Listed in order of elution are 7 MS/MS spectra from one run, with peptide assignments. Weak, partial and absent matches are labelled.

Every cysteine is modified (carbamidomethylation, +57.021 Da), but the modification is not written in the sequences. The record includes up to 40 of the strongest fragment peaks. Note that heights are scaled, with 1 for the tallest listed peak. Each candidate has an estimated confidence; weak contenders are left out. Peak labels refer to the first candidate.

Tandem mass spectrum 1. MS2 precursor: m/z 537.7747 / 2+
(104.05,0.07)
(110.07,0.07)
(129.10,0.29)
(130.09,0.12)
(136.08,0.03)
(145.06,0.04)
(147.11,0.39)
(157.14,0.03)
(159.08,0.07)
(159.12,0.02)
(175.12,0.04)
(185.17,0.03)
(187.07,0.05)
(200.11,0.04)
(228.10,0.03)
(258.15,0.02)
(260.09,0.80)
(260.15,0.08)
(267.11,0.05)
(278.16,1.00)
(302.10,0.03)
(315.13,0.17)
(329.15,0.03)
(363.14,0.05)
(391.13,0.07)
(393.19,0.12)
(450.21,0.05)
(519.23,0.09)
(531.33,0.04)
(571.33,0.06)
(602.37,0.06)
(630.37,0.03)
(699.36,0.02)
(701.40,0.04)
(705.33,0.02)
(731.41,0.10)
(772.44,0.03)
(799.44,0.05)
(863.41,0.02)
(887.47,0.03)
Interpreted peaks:
mz,ion
159.08,a2
175.12,y1
187.07,b2
302.10,b3
630.37,y5
701.40,y6
772.44,y7
887.47,y8
Matches:
1. DADAANEVIR as its M+1 isotope: 0.80

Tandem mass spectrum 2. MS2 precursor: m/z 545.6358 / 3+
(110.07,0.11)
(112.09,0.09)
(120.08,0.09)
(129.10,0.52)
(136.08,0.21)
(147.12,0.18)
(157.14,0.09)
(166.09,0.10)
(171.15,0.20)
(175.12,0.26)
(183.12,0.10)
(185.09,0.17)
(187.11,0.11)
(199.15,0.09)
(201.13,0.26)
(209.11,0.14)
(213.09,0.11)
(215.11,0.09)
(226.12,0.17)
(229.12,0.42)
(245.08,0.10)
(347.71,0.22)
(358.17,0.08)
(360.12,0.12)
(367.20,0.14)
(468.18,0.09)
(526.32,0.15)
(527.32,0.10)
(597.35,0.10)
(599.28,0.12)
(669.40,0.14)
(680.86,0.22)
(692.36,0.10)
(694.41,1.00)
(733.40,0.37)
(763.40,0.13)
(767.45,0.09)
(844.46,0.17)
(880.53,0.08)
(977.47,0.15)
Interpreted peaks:
mz,ion
110.07,imm(H)
112.09,imm(R-NH3)
175.12,y1
185.09,a2
213.09,b2
347.71,y6 2+
468.18,b5-H2O
526.32,y4
597.35,y5
599.28,b6
694.41,y6
Matches:
1. DPDSAINKVPATIHR as its M+1 isotope: 0.90

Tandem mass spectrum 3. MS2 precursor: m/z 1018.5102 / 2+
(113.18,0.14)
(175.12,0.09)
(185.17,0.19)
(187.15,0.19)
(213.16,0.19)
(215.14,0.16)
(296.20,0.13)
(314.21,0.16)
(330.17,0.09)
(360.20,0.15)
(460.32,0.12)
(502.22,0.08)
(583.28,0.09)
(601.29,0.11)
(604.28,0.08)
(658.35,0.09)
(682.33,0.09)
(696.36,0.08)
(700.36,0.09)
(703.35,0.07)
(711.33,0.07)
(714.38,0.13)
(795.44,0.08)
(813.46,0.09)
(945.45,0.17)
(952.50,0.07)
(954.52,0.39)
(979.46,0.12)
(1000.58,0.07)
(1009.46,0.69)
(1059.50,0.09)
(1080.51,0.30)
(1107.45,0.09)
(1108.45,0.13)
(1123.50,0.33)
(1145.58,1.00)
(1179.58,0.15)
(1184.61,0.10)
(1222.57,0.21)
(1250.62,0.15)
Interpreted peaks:
mz,ion
185.17,a2
213.16,b2
296.20,b3-H2O
314.21,b3
330.17,int TLD
696.36,b7-H2O
714.38,b7
795.44,b8-H2O
945.45,y11-CH4SO
1009.46,y11
1059.50,y12-CH4SO
1123.50,y12
1222.57,y13
Matches:
1. IVTLDGDVVNPGGSM(ox)TGGAMK as its M+1 isotope: 0.45
2. IVTLDGDVVNPGGSMTGGAM(ox)K as its M+1 isotope: 0.40
The peaks do not settle the modification site.

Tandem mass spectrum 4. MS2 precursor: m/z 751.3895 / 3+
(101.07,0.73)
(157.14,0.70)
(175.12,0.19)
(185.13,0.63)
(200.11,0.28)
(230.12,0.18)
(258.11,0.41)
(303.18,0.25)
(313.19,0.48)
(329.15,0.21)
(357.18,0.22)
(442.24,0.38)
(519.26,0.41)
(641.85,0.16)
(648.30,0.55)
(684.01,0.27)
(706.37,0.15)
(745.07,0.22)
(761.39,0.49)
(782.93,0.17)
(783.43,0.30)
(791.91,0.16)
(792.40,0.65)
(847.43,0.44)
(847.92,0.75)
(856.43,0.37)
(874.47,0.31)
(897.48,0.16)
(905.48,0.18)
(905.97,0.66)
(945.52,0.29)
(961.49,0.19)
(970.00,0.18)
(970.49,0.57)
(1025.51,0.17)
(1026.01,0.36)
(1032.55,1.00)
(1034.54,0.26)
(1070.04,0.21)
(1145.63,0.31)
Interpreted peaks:
mz,ion
101.07,imm(Q)
157.14,a2
175.12,y1
185.13,b2
200.11,int AQ
230.12,int QE-CO
258.11,int QE
303.18,y2
313.19,b3
329.15,int AQE
357.18,int QEV
442.24,b4
519.26,y4
641.85,y11 2+
648.30,y5
706.37,y12 2+
761.39,y6
792.40,y14 2+
847.43,y15-H2O 2+
847.92,y15-NH3 2+
856.43,y15 2+
874.47,y7
905.97,y16 2+
945.52,y8
961.49,y17-H2O 2+
970.49,y17 2+
1025.51,y18-H2O 2+
1026.01,y18-NH3 2+
1032.55,y9
1070.04,y19 2+
1145.63,y10
Matches:
1. LAQEVQGN(deam)EHISALIESEQR: 0.90
2. LAQEVQ(deam)GNEHISALIESEQR: 0.05
The peaks do not settle the modification site.

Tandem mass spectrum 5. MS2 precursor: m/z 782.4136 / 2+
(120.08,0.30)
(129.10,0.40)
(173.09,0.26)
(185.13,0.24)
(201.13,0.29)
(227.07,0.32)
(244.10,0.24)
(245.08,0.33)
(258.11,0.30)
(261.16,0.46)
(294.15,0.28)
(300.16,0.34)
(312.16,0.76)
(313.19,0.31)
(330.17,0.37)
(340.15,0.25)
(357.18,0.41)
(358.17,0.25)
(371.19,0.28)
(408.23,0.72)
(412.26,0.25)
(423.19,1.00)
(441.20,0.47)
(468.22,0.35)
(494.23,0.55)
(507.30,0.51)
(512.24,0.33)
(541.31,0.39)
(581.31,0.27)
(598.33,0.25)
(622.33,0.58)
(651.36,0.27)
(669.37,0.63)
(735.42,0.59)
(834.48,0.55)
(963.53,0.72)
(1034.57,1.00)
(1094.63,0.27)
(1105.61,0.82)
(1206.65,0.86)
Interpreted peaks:
mz,ion
120.08,imm(F)
129.10,y1-H2O
173.09,int TA
227.07,b2-H2O
245.08,b2
261.16,y2
300.16,int AEV
330.17,a3
340.15,b3-H2O
358.17,b3
408.23,y3
441.20,b4-H2O
507.30,y4
512.24,b5-H2O
622.33,y5
735.42,y6
834.48,y7
963.53,y8
1034.57,y9
1105.61,y10
1206.65,y11
Matches:
1. EN(deam)LTAAEVIDVFNK: 0.98

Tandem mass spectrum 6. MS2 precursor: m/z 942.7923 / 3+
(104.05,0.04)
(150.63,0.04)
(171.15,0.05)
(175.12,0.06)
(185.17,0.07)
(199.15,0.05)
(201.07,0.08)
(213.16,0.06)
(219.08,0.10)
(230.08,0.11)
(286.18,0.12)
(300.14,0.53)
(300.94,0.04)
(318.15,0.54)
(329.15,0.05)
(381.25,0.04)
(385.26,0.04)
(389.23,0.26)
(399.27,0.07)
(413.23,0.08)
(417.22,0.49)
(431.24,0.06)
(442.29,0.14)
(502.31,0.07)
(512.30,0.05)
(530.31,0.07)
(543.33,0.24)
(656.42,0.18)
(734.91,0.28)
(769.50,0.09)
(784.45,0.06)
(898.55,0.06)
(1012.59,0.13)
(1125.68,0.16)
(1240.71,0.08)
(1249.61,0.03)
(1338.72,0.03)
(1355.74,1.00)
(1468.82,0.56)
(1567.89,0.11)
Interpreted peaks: -
Matches: no reliable match

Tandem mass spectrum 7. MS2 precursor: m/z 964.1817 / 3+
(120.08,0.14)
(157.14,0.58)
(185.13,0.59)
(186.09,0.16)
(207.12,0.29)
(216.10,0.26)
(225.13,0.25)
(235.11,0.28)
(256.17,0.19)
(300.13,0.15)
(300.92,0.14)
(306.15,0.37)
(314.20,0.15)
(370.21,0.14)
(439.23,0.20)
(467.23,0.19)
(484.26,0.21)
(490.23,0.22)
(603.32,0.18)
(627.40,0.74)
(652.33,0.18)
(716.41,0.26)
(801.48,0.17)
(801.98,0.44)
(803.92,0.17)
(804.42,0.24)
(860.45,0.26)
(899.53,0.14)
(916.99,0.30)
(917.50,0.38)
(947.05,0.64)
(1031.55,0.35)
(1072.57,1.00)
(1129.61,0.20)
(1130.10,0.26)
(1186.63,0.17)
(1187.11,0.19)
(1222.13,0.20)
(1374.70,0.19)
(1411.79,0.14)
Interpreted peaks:
mz,ion
120.08,imm(F)
490.23,y4
603.32,y5
652.33,b11 2+
716.41,y6
1031.55,y9
1129.61,y20 2+
1374.70,y12
Matches:
1. EQM(ox)VQRPLSFAVIDEVDSILIDEAR as its M+1 isotope: 0.85

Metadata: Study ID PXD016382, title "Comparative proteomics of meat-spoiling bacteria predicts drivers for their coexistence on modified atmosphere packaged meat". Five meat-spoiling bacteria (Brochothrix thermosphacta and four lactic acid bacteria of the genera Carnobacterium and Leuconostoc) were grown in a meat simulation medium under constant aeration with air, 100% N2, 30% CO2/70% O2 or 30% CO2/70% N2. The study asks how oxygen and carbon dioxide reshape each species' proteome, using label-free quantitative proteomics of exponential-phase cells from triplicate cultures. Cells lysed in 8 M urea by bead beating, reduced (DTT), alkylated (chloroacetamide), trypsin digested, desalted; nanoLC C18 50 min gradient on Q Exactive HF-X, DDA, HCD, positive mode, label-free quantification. The sample: material: bacterial cells; medium: meat simulation medium; time: exponential growth phase. Digest: trypsin. Measured on Q Exactive HF-X (HCD).